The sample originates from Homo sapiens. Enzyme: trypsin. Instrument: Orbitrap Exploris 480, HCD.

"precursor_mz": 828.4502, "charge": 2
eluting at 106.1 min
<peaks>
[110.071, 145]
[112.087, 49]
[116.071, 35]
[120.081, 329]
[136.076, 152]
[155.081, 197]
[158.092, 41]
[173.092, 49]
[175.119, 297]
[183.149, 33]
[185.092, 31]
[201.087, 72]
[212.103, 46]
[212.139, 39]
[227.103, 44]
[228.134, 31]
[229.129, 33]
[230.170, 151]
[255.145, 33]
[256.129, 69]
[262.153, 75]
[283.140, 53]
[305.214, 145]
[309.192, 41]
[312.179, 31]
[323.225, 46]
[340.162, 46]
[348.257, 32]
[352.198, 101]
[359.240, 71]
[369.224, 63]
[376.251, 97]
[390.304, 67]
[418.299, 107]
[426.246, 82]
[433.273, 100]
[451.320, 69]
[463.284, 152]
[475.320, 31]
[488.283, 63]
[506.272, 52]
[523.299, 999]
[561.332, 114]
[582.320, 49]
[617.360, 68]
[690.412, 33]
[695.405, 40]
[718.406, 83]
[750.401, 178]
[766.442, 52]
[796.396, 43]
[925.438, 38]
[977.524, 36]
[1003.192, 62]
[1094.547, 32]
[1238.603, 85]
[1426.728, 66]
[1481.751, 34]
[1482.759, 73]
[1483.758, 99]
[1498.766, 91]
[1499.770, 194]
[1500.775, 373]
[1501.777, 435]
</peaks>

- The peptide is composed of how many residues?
  Length: 13 residues.

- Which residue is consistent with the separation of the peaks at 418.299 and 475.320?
  gap=57.021; residue=glycine (G); residue mass=57.021

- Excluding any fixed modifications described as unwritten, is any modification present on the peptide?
  Yes. To be listed: a TMTpro tag on the N-terminus.

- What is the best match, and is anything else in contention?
  (+304.21)-LGSFSTAAEELAR
Certainty: 0.99

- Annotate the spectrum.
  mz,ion
112.087,imm. R-NH3
120.081,imm. F
158.092,y1-NH3
175.119,y1
229.129,y2-NH3
305.214,tag ion
359.240,y3
390.304,a1
418.299,b1
475.320,b2
488.283,y4
1094.547,y10
1238.603,y12

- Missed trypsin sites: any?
  Zero missed sites.

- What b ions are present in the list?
  b1 and b2.

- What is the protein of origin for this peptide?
  Disabled homolog 2-interacting protein (DAB2IP, Q5VWQ8), residues 872 to 884.